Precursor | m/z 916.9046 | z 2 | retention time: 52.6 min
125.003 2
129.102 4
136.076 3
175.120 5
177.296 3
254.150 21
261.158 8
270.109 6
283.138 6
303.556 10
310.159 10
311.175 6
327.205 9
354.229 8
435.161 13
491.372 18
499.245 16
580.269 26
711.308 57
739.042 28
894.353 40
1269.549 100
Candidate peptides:
* GTLEYGDATDVMGDFNK (prob. 0.90)
Modifications: none
Error: +0.7 ppm
Observed mass: 1831.795 Da
Order not shown by the fragments: G1-Y5, G6-V11, G13-F15, N16-K17
Labelled peaks:
mz,ion
129.102,y1-H2O
136.076,imm(Y)
254.150,b3-H2O
261.158,y2
580.269,y5
711.308,y6
1269.549,y12

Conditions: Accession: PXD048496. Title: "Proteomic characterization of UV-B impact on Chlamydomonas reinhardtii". Organism: Chlamydomonas reinhardtii. Sample conditions: material: cells, membrane-enriched pellet; treatment: control (UV-B blocked); time: 16 h; medium: High Salt Medium. Protease used: trypsin. Spectra from Q Exactive HF.